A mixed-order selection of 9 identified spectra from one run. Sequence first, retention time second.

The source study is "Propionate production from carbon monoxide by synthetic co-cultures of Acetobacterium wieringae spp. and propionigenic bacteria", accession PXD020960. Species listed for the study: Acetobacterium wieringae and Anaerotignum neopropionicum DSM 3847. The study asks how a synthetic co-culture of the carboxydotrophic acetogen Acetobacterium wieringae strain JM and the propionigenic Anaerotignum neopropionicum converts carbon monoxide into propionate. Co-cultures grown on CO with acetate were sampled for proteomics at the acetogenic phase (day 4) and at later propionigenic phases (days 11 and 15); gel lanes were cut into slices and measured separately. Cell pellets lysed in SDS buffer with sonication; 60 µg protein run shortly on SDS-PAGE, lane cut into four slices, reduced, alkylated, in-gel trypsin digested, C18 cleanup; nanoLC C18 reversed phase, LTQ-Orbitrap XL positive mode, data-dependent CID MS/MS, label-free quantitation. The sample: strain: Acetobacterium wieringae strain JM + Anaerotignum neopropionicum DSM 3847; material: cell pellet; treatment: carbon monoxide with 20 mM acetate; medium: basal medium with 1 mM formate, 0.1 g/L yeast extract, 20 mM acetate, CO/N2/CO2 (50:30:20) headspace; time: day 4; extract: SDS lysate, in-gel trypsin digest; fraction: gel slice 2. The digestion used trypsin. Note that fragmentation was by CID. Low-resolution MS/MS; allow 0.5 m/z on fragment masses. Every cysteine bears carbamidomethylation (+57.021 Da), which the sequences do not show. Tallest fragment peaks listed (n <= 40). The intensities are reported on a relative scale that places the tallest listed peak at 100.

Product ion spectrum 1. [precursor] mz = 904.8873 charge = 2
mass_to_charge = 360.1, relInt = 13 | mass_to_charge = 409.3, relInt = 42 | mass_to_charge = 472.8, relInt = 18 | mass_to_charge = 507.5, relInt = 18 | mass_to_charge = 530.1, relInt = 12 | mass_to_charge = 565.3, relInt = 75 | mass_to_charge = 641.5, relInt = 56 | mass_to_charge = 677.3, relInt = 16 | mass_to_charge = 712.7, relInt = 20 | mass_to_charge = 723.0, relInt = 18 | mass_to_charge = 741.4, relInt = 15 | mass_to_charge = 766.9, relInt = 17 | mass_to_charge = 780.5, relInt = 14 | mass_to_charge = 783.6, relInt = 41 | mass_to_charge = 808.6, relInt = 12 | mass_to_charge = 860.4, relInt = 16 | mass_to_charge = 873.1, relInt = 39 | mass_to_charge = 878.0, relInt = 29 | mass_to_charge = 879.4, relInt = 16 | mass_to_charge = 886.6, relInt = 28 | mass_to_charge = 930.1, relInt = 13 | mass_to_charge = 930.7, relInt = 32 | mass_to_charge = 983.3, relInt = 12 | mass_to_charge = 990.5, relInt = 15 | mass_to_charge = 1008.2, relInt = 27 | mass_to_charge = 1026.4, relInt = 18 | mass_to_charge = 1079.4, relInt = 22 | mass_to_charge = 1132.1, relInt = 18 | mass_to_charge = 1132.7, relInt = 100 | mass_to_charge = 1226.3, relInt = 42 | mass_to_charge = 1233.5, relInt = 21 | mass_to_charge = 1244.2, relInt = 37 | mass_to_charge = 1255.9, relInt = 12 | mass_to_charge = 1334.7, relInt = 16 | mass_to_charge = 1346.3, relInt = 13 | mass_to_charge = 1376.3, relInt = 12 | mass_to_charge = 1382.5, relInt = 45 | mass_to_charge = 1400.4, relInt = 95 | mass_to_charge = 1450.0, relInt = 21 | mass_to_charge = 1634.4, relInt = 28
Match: EETDTTSDM(+15.99)AFGVAYR [very high]
Peak identities: b3 = 360.1 | y3 = 409.3 | y5 = 565.3 | b6 = 677.3 | y6 = 712.7 | y14-H2O^2+ = 766.9 | y7 = 783.6 | b8 = 879.4 | y8 = 930.7 | b9-H2O = 1008.2 | b9 = 1026.4 | b10-H2O = 1079.4 | y10 = 1132.7 | y11 = 1233.5 | b11 = 1244.2 | y12 = 1334.7 | b13-H2O = 1382.5 | b13 = 1400.4
Eluted at 23.9 min

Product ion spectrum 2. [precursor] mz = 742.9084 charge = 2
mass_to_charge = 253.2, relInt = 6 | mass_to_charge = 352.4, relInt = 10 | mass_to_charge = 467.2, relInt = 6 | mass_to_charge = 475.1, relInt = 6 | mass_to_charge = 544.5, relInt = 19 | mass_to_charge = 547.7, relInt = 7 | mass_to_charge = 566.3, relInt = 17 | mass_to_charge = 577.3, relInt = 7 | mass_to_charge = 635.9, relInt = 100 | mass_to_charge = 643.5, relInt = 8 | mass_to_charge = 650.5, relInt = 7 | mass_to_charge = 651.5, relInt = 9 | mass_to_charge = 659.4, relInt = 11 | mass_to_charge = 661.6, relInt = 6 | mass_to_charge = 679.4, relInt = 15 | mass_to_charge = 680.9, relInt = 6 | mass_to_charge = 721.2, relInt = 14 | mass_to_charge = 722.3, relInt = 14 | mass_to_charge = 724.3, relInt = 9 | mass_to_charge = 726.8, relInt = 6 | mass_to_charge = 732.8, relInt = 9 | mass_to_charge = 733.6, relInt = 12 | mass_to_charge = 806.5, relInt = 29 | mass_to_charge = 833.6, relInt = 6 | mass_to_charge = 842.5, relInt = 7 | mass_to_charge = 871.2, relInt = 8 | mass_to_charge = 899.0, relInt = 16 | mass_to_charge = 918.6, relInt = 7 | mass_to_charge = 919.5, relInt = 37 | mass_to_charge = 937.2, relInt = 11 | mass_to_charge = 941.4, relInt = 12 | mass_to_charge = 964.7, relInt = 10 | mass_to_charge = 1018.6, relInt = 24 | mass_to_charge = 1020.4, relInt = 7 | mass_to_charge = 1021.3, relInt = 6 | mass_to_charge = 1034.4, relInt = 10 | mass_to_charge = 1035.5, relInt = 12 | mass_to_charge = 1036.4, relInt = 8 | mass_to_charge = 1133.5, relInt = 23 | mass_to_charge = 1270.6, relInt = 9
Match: TLHDVIFDIGGGIK [very high]
Peak identities: b3 = 352.4 | b4 = 467.2 | y6 = 544.5 | b5 = 566.3 | y12^2+ = 635.9 | a6 = 651.5 | y7 = 659.4 | b6 = 679.4 | y8 = 806.5 | y9 = 919.5 | b8 = 941.4 | y10 = 1018.6 | y12 = 1270.6
Eluted at 38.9 min

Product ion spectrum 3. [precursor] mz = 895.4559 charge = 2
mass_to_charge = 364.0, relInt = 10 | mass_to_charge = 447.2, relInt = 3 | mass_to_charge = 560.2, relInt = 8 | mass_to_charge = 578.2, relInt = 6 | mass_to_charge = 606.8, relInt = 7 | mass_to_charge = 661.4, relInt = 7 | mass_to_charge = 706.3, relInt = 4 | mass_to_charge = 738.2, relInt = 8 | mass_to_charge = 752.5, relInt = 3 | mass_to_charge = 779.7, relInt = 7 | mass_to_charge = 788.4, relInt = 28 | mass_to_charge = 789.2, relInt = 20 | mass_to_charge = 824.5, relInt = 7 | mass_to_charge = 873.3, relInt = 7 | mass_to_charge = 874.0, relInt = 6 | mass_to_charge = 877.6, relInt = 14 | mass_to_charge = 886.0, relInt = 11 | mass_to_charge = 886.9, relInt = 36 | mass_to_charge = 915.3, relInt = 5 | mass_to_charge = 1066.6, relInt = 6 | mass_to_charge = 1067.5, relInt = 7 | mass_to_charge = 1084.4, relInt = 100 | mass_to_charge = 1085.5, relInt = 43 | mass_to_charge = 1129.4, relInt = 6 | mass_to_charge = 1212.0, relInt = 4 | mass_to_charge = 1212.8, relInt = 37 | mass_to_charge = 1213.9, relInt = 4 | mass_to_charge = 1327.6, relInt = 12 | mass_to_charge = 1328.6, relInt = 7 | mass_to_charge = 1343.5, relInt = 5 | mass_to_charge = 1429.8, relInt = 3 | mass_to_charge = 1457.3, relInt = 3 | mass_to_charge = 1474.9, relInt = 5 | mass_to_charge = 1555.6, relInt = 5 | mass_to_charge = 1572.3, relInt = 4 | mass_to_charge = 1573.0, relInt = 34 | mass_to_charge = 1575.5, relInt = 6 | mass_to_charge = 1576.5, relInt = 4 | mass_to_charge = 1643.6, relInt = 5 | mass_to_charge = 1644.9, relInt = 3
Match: TITFDKPYYTLNDAK [very high]
Peak identities: y4 = 447.2 | b5 = 578.2 | y6 = 661.4 | b6 = 706.3 | y12^2+ = 738.2 | y13^2+ = 788.4 | y7 = 824.5 | prec-H2O^2+ = 886.0 | y9-H2O = 1066.6 | y9-NH3 = 1067.5 | y9 = 1084.4 | y9 iso1 = 1085.5 | b9 = 1129.4 | y10 = 1212.8 | y10 iso1 = 1213.9 | y11 = 1327.6 | y11 iso1 = 1328.6 | b11 = 1343.5 | a12 = 1429.8 | b13-NH3 = 1555.6 | b13 = 1573.0 | y13 = 1575.5 | y13 iso1 = 1576.5 | b14 = 1643.6
Eluted at 28.1 min

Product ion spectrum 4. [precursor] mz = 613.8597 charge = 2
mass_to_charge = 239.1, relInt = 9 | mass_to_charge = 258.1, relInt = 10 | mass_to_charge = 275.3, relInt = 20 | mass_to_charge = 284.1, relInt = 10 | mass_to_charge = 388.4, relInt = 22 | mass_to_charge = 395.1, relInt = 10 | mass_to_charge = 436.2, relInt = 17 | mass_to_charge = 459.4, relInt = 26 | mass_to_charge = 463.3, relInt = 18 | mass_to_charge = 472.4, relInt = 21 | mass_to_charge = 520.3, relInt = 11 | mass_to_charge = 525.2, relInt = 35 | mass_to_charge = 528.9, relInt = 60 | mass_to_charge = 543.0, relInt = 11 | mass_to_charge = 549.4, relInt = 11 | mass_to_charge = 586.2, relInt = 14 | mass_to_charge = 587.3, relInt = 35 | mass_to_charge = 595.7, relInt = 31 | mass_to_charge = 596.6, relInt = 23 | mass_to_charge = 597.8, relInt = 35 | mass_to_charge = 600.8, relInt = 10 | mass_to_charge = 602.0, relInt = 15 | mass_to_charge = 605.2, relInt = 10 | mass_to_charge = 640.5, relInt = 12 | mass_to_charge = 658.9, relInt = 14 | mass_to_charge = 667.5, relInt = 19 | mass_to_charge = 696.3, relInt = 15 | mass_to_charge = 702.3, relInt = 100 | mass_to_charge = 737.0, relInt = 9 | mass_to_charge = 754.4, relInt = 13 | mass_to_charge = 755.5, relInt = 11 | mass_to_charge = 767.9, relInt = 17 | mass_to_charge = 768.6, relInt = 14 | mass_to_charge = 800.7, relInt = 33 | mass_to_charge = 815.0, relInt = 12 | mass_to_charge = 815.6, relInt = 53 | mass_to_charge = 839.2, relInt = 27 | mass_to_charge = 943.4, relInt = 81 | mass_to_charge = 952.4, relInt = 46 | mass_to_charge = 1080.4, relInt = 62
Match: GLIQLDQALQK [very high]
Peak identities: y2-NH3 = 258.1 | y2 = 275.3 | b3 = 284.1 | y3 = 388.4 | b4-NH3 = 395.1 | y4 = 459.4 | y8^2+ = 472.4 | b5 = 525.2 | y9^2+ = 528.9 | y5 = 587.3 | b6 = 640.5 | y6 = 702.3 | b7 = 768.6 | y7 = 815.6 | b8 = 839.2 | y8 = 943.4 | b9 = 952.4 | b10 = 1080.4
Eluted at 31.7 min

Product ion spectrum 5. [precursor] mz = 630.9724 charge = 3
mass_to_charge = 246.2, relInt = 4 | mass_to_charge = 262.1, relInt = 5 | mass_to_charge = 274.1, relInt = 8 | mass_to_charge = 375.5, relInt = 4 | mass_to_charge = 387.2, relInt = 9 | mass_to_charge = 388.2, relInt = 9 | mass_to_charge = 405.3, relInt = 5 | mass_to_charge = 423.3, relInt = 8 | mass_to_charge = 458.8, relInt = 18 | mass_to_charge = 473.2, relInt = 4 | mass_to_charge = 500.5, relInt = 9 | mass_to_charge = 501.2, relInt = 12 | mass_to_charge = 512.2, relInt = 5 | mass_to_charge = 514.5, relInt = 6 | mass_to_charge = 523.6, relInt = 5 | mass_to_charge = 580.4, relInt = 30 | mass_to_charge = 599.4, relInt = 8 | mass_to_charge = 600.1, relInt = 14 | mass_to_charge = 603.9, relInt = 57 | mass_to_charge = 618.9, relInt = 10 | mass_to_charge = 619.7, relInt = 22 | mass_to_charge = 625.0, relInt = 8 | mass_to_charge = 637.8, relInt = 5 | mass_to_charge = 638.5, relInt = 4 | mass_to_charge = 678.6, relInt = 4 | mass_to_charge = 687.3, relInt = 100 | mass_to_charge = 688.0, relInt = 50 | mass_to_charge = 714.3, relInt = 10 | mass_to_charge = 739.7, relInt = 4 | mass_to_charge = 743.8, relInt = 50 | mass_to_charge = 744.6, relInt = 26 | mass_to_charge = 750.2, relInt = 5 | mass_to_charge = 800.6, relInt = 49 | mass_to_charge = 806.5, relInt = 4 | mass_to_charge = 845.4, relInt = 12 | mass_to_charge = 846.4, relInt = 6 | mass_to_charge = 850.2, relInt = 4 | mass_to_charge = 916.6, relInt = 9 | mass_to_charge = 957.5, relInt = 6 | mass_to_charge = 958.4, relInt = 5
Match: QYIIVDNEAGM(+15.99)EHLSR [very high]
Peak identities: y2 = 262.1 | b2-H2O = 274.1 | b3-H2O or y10^3+ = 387.2 | b3 = 405.3 | y7^2+ = 423.3 | y8^2+ or y12^3+ = 458.8 | b4-H2O = 500.5 | b4-NH3 = 501.2 | y4 = 512.2 | y10^2+ = 580.4 | b5-H2O = 599.4 | y11^2+ = 637.8 | y12^2+ = 687.3 | b6-H2O = 714.3 | y13^2+ = 743.8 | y14^2+ = 800.6 | b14-H2O^2+ = 806.5 | y7 = 845.4 | y8 = 916.6 | b8-H2O = 957.5
Eluted at 21.4 min

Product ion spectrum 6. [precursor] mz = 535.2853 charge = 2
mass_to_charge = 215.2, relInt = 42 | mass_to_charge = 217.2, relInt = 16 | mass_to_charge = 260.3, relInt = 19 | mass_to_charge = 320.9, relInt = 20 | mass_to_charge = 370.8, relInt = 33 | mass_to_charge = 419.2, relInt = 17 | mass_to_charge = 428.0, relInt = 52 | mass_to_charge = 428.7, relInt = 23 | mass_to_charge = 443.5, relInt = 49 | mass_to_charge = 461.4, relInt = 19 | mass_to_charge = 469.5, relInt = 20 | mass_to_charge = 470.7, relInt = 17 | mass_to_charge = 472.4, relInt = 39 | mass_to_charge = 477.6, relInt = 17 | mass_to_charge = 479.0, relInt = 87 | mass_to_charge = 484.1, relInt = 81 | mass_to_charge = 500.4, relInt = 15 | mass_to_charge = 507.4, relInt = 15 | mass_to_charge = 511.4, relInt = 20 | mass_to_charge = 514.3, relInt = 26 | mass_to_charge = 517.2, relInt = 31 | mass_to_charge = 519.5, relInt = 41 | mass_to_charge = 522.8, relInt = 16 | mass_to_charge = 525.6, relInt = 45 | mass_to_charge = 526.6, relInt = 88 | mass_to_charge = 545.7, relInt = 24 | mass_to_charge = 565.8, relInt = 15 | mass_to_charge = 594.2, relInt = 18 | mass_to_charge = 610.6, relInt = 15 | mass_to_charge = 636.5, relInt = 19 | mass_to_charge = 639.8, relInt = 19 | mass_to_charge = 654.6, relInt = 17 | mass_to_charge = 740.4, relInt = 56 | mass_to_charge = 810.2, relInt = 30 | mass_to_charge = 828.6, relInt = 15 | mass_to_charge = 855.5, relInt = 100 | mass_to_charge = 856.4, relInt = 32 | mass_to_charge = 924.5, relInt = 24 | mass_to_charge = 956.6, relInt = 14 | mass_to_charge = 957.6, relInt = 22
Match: ITDTQNHIK [very high]
Peak identities: b2 = 215.2 | y2 = 260.3 | y6^2+ = 370.8 | y8^2+ = 479.0 | y4 = 511.4 | prec-H2O^2+ = 526.6 | y6 = 740.4 | y7 = 855.5 | y7 iso1 = 856.4 | y8 = 956.6
Eluted at 15.9 min

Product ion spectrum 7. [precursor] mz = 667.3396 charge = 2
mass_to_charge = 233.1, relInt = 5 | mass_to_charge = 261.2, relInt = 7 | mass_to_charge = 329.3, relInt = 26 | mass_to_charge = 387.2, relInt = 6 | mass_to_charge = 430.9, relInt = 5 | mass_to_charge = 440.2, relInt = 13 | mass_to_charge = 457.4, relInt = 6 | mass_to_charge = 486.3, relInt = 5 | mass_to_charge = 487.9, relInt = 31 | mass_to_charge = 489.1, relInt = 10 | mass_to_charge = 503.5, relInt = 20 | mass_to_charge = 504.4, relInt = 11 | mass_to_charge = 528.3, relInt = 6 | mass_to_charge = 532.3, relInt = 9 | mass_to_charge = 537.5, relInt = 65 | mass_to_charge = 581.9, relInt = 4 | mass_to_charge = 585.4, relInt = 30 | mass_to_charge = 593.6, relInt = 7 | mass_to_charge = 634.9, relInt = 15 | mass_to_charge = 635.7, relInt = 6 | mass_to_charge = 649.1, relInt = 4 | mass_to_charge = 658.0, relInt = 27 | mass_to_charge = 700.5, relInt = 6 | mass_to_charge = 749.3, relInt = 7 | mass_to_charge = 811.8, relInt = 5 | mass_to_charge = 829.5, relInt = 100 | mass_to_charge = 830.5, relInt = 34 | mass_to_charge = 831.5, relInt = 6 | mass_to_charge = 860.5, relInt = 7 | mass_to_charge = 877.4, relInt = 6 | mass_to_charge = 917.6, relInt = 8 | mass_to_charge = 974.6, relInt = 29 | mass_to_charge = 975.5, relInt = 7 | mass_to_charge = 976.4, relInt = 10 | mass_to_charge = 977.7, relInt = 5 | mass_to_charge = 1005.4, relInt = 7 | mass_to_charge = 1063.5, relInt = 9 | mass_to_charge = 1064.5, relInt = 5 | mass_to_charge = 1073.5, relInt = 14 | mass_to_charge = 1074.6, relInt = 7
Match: FLVGGCDGAKPGR [very high]
Peak identities: a2 = 233.1 | b2 = 261.2 | y3 = 329.3 | y8^2+ = 430.9 | y4-NH3 = 440.2 | y4 = 457.4 | y10^2+ = 487.9 | b10^2+ = 503.5 | y11^2+ = 537.5 | y6 = 585.4 | y7 = 700.5 | b7 = 749.3 | y8 = 860.5 | b9 = 877.4 | y9 = 917.6 | y10 = 974.6 | y10 iso1 = 975.5 | b10 = 1005.4 | y11 = 1073.5
Eluted at 16.6 min

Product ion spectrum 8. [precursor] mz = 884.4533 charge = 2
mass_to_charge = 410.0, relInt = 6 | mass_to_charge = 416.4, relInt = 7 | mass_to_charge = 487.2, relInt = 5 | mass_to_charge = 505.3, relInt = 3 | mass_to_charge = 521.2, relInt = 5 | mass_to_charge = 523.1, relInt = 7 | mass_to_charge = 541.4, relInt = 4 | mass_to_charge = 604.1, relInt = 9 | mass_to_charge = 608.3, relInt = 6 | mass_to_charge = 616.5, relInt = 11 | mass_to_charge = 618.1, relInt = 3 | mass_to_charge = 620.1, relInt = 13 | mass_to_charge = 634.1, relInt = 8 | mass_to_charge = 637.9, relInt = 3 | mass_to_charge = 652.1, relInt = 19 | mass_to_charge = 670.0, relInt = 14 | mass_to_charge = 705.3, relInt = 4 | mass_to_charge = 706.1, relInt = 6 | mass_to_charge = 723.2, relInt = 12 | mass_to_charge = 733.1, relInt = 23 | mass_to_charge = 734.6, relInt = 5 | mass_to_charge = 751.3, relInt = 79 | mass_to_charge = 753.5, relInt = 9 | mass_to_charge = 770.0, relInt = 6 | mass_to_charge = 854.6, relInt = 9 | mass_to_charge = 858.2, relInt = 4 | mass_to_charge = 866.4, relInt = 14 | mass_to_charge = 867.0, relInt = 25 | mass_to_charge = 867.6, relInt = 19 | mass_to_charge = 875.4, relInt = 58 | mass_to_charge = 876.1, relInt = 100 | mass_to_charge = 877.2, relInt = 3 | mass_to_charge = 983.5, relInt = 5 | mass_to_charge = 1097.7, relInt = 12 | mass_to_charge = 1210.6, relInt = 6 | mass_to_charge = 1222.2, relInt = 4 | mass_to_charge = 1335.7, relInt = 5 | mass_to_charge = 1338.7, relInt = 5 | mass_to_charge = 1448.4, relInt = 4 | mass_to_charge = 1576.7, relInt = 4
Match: QTAEGALNETHSILQR [very high]
Peak identities: y3 = 416.4 | b5 = 487.2 | b6-NH3 = 541.4 | y5 = 616.5 | y12^2+ = 670.0 | y13^2+ = 734.6 | y6 = 753.5 | y14^2+ = 770.0 | y7 = 854.6 | prec-H2O^2+ = 875.4 | y8 = 983.5 | y9 = 1097.7 | y10 = 1210.6 | b13-NH3 = 1335.7 | y12 = 1338.7 | b15-NH3 = 1576.7
Eluted at 24.2 min

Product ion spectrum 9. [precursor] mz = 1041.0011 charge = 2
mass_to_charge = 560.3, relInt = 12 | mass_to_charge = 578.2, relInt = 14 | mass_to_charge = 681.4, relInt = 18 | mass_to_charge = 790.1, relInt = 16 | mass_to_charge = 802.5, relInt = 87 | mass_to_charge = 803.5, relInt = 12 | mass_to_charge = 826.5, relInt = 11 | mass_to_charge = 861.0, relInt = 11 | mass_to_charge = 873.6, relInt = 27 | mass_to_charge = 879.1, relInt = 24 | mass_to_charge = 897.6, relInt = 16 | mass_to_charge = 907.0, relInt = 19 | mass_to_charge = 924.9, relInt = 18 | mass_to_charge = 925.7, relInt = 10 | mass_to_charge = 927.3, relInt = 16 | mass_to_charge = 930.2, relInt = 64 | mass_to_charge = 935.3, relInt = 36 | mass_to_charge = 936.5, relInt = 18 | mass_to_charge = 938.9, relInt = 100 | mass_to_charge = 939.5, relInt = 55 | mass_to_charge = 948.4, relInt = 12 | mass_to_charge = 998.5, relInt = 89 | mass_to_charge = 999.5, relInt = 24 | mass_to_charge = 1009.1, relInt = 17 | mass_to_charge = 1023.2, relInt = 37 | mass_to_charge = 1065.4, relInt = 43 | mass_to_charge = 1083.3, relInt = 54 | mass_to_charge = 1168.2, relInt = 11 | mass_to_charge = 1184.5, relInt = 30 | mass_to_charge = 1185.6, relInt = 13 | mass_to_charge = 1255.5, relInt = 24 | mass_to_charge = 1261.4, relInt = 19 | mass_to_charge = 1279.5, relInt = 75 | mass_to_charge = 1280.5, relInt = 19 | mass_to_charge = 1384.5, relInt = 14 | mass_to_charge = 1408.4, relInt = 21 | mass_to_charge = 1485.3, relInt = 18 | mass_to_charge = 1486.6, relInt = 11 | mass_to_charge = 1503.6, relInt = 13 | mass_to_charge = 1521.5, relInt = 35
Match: EVM(+15.99)GYTEAGEPVEINKLW [very high]
Peak identities: y4 = 560.3 | b5-H2O = 578.2 | y6 = 802.5 | y6 iso1 = 803.5 | b8-H2O = 879.1 | b17^2+ = 938.9 | y8 = 998.5 | y8 iso1 = 999.5 | b10-H2O = 1065.4 | b10 = 1083.3 | y10 = 1184.5 | y10 iso1 = 1185.6 | y11 = 1255.5 | b12-H2O = 1261.4 | b12 = 1279.5 | b12 iso1 = 1280.5 | y12 = 1384.5 | b13 = 1408.4 | b14-H2O = 1503.6 | b14 = 1521.5
Eluted at 38.7 min